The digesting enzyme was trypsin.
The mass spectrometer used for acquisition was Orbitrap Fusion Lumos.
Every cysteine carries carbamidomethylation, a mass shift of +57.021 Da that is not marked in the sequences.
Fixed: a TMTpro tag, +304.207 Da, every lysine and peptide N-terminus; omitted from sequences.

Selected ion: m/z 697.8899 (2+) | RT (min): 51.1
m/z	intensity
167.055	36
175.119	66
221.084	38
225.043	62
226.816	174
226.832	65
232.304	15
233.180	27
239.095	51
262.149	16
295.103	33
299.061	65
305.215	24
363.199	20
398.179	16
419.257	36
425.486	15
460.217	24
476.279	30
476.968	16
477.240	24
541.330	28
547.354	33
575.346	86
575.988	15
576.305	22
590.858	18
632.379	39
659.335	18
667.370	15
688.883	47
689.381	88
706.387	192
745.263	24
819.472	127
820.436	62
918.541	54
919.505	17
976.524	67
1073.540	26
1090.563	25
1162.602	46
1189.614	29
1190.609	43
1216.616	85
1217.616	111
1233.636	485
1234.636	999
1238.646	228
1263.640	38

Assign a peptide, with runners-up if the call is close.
{"NGVMIVNTSR": "99%"}

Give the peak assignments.
706.39,b(4)
819.47,b(5)
575.35,b(3)
976.52,y(9)
175.12,y(1)
820.44,y(7)
918.54,b(6)
688.88,precursor-H2O(2+)
419.26,b(1)
547.35,a(3)
476.28,b(2)
477.24,y(4)
305.22,intact tag
460.22,y(4)-NH3
576.31,y(5)
363.20,y(3)
919.51,y(8)
262.15,y(2)

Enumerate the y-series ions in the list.
y1, y2, y3, y4, y5, y7, y8 and y9.

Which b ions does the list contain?
b1, b2, b3, b4, b5 and b6.